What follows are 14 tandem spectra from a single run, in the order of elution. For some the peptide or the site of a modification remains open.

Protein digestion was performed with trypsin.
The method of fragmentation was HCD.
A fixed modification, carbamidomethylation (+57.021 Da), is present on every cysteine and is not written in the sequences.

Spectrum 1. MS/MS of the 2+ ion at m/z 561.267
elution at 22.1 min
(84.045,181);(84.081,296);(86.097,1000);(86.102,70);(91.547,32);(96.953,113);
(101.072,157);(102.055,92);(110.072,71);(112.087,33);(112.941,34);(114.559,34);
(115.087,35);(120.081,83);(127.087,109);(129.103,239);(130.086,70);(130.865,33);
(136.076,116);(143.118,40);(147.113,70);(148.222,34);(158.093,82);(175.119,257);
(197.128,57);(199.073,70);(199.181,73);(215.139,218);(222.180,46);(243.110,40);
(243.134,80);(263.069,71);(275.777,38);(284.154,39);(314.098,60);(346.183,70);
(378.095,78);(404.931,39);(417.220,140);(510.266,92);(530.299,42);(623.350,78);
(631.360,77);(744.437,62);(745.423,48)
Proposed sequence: M(ox)DDLTIAGGGR, 99%
Elemental formula: C44H76N14O18S
Labelled peaks: imm. L/I = 86.097 | y1 = 175.119 | y5 = 417.220 | y1-NH3 = 158.093 | b3 = 378.095 | y7 = 631.360 | b2 = 263.069 | b2-CH4SO = 199.073 | y4 = 346.183 | y8 = 744.437 | b3-CH4SO = 314.098 | y6 = 530.299 | int. AGGG = 243.110 | imm. R-NH3 = 112.087

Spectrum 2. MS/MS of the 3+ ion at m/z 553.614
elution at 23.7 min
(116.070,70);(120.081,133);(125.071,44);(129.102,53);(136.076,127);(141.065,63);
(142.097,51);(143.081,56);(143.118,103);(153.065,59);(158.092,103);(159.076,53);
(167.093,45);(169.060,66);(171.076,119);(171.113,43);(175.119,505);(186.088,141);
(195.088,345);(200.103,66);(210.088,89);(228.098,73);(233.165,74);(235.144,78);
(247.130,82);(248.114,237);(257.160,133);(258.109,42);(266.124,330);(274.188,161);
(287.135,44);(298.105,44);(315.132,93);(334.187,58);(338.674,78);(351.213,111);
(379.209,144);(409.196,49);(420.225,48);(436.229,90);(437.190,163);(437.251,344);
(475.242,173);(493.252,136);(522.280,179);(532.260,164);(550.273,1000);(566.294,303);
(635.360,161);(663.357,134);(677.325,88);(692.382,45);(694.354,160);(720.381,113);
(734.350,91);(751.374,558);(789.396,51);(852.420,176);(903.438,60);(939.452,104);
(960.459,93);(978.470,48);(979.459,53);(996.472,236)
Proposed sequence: HGAIGGGIGSTGQEYVR, 99%
Elemental formula: C70H111N23O24
Labelled peaks: b7 = 550.273 | y6 = 751.374 | y1 = 175.119 | b2 = 195.088 | y3 = 437.251 | b3 = 266.124 | y4 = 566.294 | b3-H2O = 248.114 | y9 = 996.472 | a7 = 522.280 | y7 = 852.420 | b6-H2O = 475.242 | b7-H2O = 532.260 | a8 = 635.360 | y2 = 274.188 | y5 = 694.354 | b4 = 379.209 | int. GQ = 186.088 | b6 = 493.252 | b8 = 663.357 | y2-NH3 = 257.160 | imm. Y = 136.076 | b9 = 720.381 | a4 = 351.213 | y8 = 939.452 | y1-NH3 = 158.092 | int. IG-CO = 143.118 | int. GQE = 315.132 | y6-NH3 = 734.350 | b5 = 436.229 | y5-NH3 = 677.325 | b6 2+ = 247.130 | y5-H2O 2+ = 338.674 | int. TG-H2O = 141.065 | int. TG = 159.076 | b10-H2O = 789.396 | y9-H2O = 978.470 | y3-NH3 = 420.225 | a9 = 692.382 | a2 = 167.093 | int. TGQ = 287.135 | int. IG = 171.113 | int. QE = 258.109

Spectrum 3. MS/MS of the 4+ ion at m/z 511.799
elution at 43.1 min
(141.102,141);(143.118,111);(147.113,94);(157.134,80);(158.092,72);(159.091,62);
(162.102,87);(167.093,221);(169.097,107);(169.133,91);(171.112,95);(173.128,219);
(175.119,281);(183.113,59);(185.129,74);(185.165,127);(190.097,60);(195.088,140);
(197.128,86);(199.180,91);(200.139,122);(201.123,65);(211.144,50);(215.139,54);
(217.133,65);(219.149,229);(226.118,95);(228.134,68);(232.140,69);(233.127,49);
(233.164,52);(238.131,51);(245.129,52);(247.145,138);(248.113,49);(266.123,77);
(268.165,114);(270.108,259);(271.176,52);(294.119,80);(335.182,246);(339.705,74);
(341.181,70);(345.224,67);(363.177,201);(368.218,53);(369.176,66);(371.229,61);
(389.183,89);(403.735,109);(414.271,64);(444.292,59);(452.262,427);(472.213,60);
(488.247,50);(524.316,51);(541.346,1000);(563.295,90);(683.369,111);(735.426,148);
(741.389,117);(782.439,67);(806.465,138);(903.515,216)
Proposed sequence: AKLTPGDVFVIPAGHPVAVR, 99%
Elemental formula: C95H154N26O24
Labelled peaks: y5 = 541.346 | y9 2+ = 452.262 | y1 = 175.119 | int. PGD = 270.108 | int. VF-CO = 219.149 | int. GH-CO = 167.093 | y9 = 903.515 | int. PAGH = 363.177 | y7 = 735.426 | int. PA-CO = 141.102 | int. GH = 195.088 | int. VF = 247.145 | y8 = 806.465 | b2 = 200.139 | int. PVA = 268.165 | b7 = 683.369 | int. VA-CO = 143.118 | y8 2+ = 403.735 | int. PA = 169.097 | int. PAG = 226.118 | int. VA = 171.112 | int. PV-CO = 169.133 | int. PV = 197.128 | int. AGH = 266.123 | y6 2+ = 339.705 | y1-NH3 = 158.092 | b8 = 782.439 | y3 = 345.224 | int. PGDV = 369.176 | b4 = 414.271 | b2-NH3 = 183.113 | y4 = 444.292 | int. LT = 215.139 | y7 2+ = 368.218 | y5 2+ = 271.176 | y5-NH3 = 524.316 | int. IP = 211.144

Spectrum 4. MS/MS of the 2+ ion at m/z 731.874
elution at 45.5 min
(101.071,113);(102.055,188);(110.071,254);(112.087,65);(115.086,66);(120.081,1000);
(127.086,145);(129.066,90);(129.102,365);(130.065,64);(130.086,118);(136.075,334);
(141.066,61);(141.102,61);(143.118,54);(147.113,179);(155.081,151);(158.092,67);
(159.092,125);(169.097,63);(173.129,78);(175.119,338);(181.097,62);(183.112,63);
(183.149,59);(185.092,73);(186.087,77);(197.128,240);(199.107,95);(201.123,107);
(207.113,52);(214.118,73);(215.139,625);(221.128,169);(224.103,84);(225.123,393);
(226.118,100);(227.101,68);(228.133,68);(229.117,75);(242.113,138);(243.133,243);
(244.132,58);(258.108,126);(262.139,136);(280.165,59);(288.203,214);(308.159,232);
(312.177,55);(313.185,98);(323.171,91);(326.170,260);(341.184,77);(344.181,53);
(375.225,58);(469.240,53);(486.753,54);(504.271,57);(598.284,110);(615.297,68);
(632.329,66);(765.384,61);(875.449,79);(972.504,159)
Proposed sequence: ELTFPGSVQEIDK, 99%
Elemental formula: C65H103N15O23
Labelled peaks: imm. F = 120.081 | a2 = 215.139 | b2-H2O = 225.123 | y1-H2O = 129.102 | b3-H2O = 326.170 | b2 = 243.133 | a1 = 102.055 | y1 = 147.113 | y9 = 972.504 | int. PG = 155.081 | int. PG-CO = 127.086 | int. PGS = 242.113 | y2 = 262.139 | int. QE = 258.108 | y1-NH3 = 130.086 | imm. Q = 101.071 | int. PGSVQE = 598.284 | int. ID-CO = 201.123 | int. PGS-H2O = 224.103 | y8 = 875.449 | int. PGSV = 341.184 | int. ID = 229.117 | y5-NH3 = 615.297 | int. VQ = 228.133 | y5 = 632.329 | y3 = 375.225 | y2-H2O = 244.132 | y4 = 504.271 | y9 2+ = 486.753 | b3 = 344.181 | int. PGSVQ = 469.240

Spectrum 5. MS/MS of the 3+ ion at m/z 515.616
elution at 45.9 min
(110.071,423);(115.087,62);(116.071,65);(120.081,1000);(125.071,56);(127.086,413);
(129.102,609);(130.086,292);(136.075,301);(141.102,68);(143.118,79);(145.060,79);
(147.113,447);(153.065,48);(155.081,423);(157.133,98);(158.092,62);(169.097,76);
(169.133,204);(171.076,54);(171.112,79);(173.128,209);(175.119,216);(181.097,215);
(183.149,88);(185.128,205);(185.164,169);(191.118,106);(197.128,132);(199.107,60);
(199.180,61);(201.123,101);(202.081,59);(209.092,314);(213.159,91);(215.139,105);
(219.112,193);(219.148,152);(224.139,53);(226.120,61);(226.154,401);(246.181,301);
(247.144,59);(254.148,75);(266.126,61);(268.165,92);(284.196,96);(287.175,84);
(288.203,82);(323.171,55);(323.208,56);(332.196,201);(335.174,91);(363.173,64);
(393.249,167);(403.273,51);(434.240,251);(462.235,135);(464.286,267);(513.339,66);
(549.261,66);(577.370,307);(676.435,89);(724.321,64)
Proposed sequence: EPGPVSGGSTVIAFVK, 90%
Elemental formula: C70H113N17O22
Labelled peaks: imm. F = 120.081 | y1-H2O = 129.102 | y1 = 147.113 | b2-H2O = 209.092 | y5 = 577.370 | y2 = 246.181 | y1-NH3 = 130.086 | y4 = 464.286 | int. IAF = 332.196 | y3 = 393.249 | b5-H2O = 462.235 | y3 2+ = 197.128 | int. VIA = 284.196 | y6 = 676.435 | int. GPV = 254.148 | b6-H2O = 549.261 | a2 = 199.107 | int. SGG = 202.081

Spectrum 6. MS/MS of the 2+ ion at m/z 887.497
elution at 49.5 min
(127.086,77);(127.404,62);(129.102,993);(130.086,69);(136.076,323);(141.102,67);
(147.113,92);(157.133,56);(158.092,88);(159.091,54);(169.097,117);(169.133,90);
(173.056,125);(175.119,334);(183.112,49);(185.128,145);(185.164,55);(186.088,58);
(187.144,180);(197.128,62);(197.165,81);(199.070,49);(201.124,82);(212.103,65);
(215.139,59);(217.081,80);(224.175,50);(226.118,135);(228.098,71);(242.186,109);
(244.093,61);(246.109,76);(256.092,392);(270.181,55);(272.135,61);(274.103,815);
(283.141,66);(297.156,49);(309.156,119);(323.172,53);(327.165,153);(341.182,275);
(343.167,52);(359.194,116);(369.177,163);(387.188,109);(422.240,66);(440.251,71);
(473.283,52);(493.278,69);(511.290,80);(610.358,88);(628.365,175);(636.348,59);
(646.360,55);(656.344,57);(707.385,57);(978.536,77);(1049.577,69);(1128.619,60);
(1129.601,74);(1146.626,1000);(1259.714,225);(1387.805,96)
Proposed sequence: GDTIKLPAGTIAYLANR, 99%
Elemental formula: C79H132N22O24
Labelled peaks: y11 = 1146.626 | b3 = 274.103 | b3-H2O = 256.092 | y1 = 175.119 | imm. Y = 136.076 | y12 = 1259.714 | int. TI-CO = 187.144 | b6 = 628.365 | b4-H2O = 369.177 | int. PAGT = 327.165 | int. IA = 185.128 | int. PAG = 226.118 | b2 = 173.056 | int. PA = 169.097 | a4 = 359.194 | int. IK = 242.186 | b4 = 387.188 | y13 = 1387.805 | b6-H2O = 610.358 | y1-NH3 = 158.092 | int. PAGTIA = 511.290 | int. DT = 217.081 | y9 = 978.536 | a3 = 246.109 | y11-NH3 = 1129.601 | int. PAGTI = 440.251 | y10 = 1049.577 | int. PA-CO = 141.102 | int. TI-H2O = 197.128 | y2-NH3 = 272.135 | y11-H2O = 1128.619 | y5 = 636.348 | int. TI = 215.139 | int. AN = 186.088 | y6 = 707.385 | int. IA-CO = 157.133 | y4 = 473.283 | int. DT-H2O = 199.070

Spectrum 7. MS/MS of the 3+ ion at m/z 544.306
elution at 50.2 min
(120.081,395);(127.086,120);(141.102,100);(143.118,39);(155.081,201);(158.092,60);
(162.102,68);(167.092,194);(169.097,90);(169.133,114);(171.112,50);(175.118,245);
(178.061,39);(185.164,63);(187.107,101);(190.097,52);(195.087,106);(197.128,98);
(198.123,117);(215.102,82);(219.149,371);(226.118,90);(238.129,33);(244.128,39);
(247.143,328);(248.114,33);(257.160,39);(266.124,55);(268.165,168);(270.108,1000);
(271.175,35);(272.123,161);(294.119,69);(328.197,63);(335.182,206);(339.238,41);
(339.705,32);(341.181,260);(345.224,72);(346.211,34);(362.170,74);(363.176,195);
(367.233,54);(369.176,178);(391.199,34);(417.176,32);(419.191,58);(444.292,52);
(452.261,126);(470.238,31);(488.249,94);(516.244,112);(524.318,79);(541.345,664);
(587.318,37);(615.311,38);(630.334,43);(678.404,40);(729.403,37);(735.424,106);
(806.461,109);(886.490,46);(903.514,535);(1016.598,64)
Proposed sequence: GLPGAPGKAGPVGPKGDR, 75%
Labelled peaks: b11 = 903.514 | y1 = 175.118 | b3 = 268.165 | b11 2+ = 452.261 | b10 = 806.461 | y1-NH3 = 158.092 | b2 = 171.112 | b11-NH3 = 886.490 | b8 = 678.404 | a2 = 143.118 | b8 2+ = 339.705

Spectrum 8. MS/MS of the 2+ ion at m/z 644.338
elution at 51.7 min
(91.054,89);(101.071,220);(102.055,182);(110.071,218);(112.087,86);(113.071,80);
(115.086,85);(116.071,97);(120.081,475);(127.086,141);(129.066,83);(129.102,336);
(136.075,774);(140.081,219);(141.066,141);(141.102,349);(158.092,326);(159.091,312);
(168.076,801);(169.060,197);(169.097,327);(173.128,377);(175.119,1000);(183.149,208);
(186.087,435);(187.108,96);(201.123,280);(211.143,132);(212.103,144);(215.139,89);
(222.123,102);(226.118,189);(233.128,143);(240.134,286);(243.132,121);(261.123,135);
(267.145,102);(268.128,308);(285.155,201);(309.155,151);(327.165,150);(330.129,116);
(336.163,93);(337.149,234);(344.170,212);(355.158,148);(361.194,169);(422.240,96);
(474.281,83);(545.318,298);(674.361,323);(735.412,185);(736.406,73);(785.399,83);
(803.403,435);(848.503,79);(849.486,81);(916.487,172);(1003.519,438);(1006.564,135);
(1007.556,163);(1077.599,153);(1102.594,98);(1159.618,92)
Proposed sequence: QGVSLEEALWR, 99%
Elemental formula: C57H90N16O18
Labelled peaks: y1 = 175.119 | b2-H2O = 168.076 | y8 = 1003.519 | b2 = 186.087 | y6 = 803.403 | int. SL-CO = 173.128 | int. VS-H2O = 169.097 | a2 = 158.092 | y5 = 674.361 | imm. W = 159.091 | b3-NH3 = 268.128 | y4 = 545.318 | int. SL = 201.123 | a1 = 101.071 | y2-NH3 = 344.170 | b3 = 285.155 | b2-NH3 = 169.060 | imm. E = 102.055 | y7 = 916.487 | y2 = 361.194 | b4-NH3 = 355.158 | int. LE = 243.132 | int. EEA = 330.129 | b3-H2O = 267.145 | y9 = 1102.594 | int. VS = 187.108 | y10 = 1159.618 | int. LE-CO = 215.139 | imm. R-NH3 = 112.087 | y3 = 474.281 | y6-H2O = 785.399

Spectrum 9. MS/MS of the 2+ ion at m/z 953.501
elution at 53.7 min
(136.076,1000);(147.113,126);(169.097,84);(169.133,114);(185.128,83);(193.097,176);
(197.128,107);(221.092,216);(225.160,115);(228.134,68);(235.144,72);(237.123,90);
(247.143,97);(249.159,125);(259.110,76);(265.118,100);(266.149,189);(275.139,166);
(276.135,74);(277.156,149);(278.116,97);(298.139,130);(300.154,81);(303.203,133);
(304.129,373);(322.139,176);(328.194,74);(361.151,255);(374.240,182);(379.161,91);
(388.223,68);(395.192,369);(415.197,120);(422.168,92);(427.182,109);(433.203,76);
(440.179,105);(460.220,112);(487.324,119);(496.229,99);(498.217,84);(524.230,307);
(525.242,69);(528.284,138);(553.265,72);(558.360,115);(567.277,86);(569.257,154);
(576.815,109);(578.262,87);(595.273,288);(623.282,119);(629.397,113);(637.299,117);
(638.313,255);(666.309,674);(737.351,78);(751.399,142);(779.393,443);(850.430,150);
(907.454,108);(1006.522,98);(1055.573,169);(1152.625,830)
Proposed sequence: VGYGTYLPPAEEAAIAGVK, 90%
Elemental formula: C88H136N20O27
Labelled peaks: imm. Y = 136.076 | y12 = 1152.625 | int. YGT-H2O = 304.129 | int. PPAE = 395.192 | int. PPAEEA = 595.273 | int. PPA = 266.149 | y4 = 374.240 | int. YGT = 322.139 | y11 = 1055.573 | int. PAEEAA = 569.257 | y11 2+ = 528.284 | y3 = 303.203 | int. PAE = 298.139 | y1 = 147.113 | b6-H2O = 623.282 | y5 = 487.324 | y6 = 558.360 | y7 = 629.397 | b5-H2O = 460.220 | int. PAEE = 427.182 | y12 2+ = 576.815 | int. GYG = 278.116 | int. GYGT = 379.161 | int. PAEEA = 498.217 | int. AGV = 228.134

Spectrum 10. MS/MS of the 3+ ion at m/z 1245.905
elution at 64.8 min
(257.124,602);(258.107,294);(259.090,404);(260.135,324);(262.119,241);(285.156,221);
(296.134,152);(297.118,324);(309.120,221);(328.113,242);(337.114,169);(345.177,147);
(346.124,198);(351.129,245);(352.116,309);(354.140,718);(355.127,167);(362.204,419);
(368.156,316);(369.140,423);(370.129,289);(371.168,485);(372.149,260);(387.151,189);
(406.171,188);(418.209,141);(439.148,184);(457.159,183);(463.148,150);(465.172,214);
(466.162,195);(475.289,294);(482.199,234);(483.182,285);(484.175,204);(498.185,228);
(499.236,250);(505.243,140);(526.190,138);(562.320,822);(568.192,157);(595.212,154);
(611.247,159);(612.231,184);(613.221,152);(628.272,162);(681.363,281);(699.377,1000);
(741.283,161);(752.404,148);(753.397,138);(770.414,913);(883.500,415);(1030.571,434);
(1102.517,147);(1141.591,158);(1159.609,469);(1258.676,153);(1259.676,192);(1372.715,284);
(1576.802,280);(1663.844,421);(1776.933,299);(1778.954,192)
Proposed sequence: GGQQQEEESEEQNEGNSVLSGFNVEFLAHSLNTK, 90%
Elemental formula: C156H239N45O62
Labelled peaks: y6 = 699.377 | y7 = 770.414 | y5 = 562.320 | b4-NH3 = 354.140 | int. QQ = 257.124 | b4 = 371.168 | y10 = 1159.609 | y9 = 1030.571 | int. QEE-H2O = 369.140 | y15 = 1663.844 | y3 = 362.204 | y8 = 883.500 | y16 = 1776.933 | y4 = 475.289 | int. QE = 258.107 | y12 = 1372.715 | y6-H2O = 681.363 | y14 = 1576.802 | int. EQN = 372.149 | int. EES-H2O = 328.113 | int. FN = 262.119 | b5-NH3 = 482.199 | int. EES = 346.124 | y11 iso1 = 1259.676 | int. QEE = 387.151 | int. SGFN = 406.171 | b6 = 628.272 | b6-NH3 = 611.247 | y10-H2O = 1141.591 | y11 = 1258.676 | int. AHS = 296.134 | y7-H2O = 752.404 | y3-NH3 = 345.177 | int. GFNV = 418.209 | y7-NH3 = 753.397

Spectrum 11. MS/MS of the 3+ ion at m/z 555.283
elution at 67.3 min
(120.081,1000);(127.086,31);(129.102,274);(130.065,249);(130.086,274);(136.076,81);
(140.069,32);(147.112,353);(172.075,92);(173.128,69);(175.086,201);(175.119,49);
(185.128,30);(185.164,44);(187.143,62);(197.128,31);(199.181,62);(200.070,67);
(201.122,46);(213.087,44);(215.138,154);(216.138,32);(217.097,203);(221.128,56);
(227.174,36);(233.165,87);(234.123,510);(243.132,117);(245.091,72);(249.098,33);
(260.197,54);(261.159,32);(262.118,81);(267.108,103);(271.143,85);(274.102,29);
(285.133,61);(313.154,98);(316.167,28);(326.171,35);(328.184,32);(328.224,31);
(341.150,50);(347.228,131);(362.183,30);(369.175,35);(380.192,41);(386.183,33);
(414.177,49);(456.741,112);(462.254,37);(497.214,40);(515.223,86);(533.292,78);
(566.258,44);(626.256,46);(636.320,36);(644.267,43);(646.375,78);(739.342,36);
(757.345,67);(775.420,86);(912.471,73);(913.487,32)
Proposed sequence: NFIETFHEIADSLK, 99%
Elemental formula: C76H114N18O24
Labelled peaks: imm. F = 120.081 | a2 = 234.123 | y1 = 147.112 | y1-H2O = 129.102 | y1-NH3 = 130.086 | int. IE-CO = 215.138 | y3 = 347.228 | int. IE = 243.132 | y8 2+ = 456.741 | int. HE = 267.108 | int. FI-CO = 233.165 | y7 = 775.420 | int. ETFH = 515.223 | b2 = 262.118 | y5 = 533.292 | y6 = 646.375 | y8 = 912.471 | b2-NH3 = 245.091 | int. SL-CO = 173.128 | int. FH = 285.133 | y2 = 260.197 | int. FHE = 414.177 | int. SL = 201.122 | int. HEI = 380.192 | y4 = 462.254 | y11-H2O 2+ = 636.320 | int. HE-H2O = 249.098 | int. TFH = 386.183 | int. FI = 261.159 | int. HEI-H2O = 362.183 | int. IA = 185.128 | int. ADS = 274.102

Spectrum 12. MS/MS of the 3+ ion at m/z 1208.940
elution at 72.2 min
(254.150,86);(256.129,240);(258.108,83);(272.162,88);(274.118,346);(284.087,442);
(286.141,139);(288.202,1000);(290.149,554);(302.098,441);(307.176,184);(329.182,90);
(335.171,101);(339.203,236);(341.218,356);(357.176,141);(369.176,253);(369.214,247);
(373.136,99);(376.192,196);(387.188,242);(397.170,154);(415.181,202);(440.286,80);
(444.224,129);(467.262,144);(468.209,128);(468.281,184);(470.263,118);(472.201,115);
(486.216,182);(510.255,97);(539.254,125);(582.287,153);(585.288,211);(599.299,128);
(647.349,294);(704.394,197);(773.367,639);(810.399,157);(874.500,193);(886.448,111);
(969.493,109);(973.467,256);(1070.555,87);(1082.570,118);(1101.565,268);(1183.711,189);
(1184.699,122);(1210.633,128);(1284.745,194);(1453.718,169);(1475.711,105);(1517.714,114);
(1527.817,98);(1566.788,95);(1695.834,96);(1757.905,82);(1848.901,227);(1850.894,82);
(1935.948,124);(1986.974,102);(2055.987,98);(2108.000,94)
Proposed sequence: SWLGISALAFTEQIATSPLYTASDKPNDIGNSTR, 90%
Elemental formula: C160H250N42O54
Labelled peaks: b2 = 274.118 | y6 = 647.349 | y10 = 1101.565 | y9 = 973.467 | y17 = 1848.901 | b4 = 444.224 | y18 = 1935.948 | y14 = 1475.711

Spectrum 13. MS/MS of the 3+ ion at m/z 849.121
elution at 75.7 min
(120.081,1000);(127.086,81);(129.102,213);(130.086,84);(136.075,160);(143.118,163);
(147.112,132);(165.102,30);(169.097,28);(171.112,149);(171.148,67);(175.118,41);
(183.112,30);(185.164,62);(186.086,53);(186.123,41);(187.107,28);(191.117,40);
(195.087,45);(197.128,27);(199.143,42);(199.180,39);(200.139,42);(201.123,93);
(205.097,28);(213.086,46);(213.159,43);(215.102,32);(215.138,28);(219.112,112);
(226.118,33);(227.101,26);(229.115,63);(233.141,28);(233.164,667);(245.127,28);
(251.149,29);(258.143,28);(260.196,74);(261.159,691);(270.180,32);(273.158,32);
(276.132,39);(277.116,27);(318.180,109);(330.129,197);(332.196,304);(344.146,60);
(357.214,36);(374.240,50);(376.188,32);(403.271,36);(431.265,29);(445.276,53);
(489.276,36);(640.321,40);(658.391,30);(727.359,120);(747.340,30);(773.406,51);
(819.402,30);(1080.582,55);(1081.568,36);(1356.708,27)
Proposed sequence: LFAVVDDIFGLFQGHIDNVANLK, 90%
Elemental formula: C119H181N29O33
Labelled peaks: imm. F = 120.081 | b2 = 261.159 | a2 = 233.164 | b3 = 332.196 | y1-H2O = 129.102 | int. VDD = 330.129 | int. AV-CO = 143.118 | int. AV = 171.112 | y1 = 147.112 | int. FA = 219.112 | int. FAV = 318.180 | y1-NH3 = 130.086 | y2 = 260.196 | int. VV-CO = 171.148 | int. DDI = 344.146 | y10 = 1080.582 | int. QG = 186.086 | y4 = 445.276 | y7 = 773.406 | y3 = 374.240 | int. GH = 195.087 | int. VV = 199.143 | int. FA-CO = 191.117 | int. FQ = 276.132 | a4 = 403.271 | y3-NH3 = 357.214 | int. VD = 215.102 | int. DIF = 376.188 | int. AVV = 270.180 | y6 = 658.391 | int. HI = 251.149 | b4 = 431.265 | int. FG = 205.097 | int. VD-CO = 187.107

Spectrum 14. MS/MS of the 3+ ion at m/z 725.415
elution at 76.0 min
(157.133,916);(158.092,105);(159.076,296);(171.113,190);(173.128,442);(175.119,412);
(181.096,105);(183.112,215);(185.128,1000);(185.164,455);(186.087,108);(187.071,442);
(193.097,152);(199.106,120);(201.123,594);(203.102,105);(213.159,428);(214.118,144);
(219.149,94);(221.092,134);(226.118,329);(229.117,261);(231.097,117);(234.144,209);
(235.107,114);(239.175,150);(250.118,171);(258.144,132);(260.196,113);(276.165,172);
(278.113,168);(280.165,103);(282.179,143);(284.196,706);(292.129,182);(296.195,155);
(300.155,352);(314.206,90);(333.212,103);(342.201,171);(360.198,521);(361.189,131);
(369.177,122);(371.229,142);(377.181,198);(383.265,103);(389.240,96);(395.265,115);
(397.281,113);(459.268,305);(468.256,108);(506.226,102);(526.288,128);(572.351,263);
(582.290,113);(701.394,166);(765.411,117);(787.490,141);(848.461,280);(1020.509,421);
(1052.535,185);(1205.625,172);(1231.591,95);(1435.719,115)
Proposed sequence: DALLSLGYAVSPTVLDLLVSK, 90%
Elemental formula: C100H168N22O31
Labelled peaks: b2 = 187.071 | b3 = 300.155 | a2 = 159.076 | y2 = 234.144 | y7 = 787.490 | y3 = 333.212